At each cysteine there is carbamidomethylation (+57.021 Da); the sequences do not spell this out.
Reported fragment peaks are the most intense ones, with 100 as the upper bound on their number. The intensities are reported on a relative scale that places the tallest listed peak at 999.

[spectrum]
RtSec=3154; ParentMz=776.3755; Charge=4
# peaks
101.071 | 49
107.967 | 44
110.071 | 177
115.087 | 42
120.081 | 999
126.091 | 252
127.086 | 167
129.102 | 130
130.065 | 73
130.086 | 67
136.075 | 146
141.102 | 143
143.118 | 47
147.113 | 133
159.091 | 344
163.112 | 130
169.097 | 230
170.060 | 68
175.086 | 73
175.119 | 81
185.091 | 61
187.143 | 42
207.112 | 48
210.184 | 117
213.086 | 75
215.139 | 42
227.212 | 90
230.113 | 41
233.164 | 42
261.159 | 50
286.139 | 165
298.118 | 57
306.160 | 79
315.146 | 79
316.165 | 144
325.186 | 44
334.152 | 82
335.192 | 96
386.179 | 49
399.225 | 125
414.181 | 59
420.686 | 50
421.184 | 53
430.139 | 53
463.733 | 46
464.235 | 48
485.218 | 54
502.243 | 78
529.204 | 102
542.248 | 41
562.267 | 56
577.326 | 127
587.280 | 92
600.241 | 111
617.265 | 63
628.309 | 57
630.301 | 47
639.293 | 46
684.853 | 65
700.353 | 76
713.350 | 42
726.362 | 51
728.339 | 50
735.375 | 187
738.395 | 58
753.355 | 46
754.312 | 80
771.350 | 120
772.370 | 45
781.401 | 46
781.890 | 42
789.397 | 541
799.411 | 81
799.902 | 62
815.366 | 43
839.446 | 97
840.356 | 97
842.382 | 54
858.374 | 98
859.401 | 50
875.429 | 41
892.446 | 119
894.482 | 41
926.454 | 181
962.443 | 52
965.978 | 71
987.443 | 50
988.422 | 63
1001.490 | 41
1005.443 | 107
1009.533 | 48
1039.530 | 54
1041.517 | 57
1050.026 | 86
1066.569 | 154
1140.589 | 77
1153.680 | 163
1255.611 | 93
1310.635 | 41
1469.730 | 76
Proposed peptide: DPGCVAK[Acetyl]SFPAFWQTLDTLHPDLESTK
Est. probability: 99%
Not ruled out: none in contention
Modifications: acetylation on K7
Chemical formula: C140H208N34O44S
Calculated monoisotopic mass: 3101.4804 Da
Precursor mass error: -2.4 ppm
Matched intensity: 64%
Bond coverage: 20 of 26
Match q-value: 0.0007
Organism: Streptomyces coelicolor
Order not shown by the fragments: D1-P2, G3-C4, K7-F9, P21-D22, S25-T26
Peak labels:
y1	147.113
y3	335.192
y4	464.235
y5	577.326
y7	789.397
y8	926.454
y8++	463.733
y9	1039.530
y10	1140.589
y11	1255.611
y11++	628.309
y12++	684.853
y13	1469.730
y13++	735.375
y14++	799.411
y15++	892.446
y16++	965.978
y17++	1001.490
y18++	1050.026
y18+++	700.353
b2	213.086
b4	430.139
b5	529.204
b6	600.241
b13++	753.355
y1-H2O	129.102
y1-NH3	130.086
y7-NH3	772.370
y13-H2O++	726.362
y18-NH3++	1041.517
b8-NH3	840.356
b8-NH3++	420.686
b10-H2O++	542.248
a2	185.091
internal-PA-CO	141.102
internal-PA	169.097
internal-TL-CO	187.143
internal-TL	215.139
internal-QT	230.113
internal-FW-CO	306.160
internal-WQ	315.146
internal-FPA	316.165
internal-FW	334.152
internal-PGCV	414.181
internal-PGCVA	485.218
internal-PAFW	502.243
internal-PAFWQ	630.301
Imm-Q	101.071
Imm-H	110.071
Imm-F	120.081
Imm-K(ac)-NH3	126.091
Imm-K(ac)	143.118
Imm-W	159.091
b8-NH3++ isotope	421.184

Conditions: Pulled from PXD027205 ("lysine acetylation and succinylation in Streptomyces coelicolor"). Sample: Streptomyces coelicolor. The study maps lysine acetylation and succinylation in Streptomyces coelicolor and tests how deleting the sirtuin-type deacylases CobB1 and CobB2 changes them. Wild type was profiled for the acetylome, and wild type, ∆SccobB1 and ∆SccobB2 were quantified in three biological replicates after antibody enrichment of acetylated or succinylated peptides. The sample: strain: M145; material: mycelium cells; medium: TSB with 50 mM glucose; time: log phase, 2 days. The peptides come from proteins digested with trypsin. MS2 spectra: HCD, acquired on Q Exactive HF-X.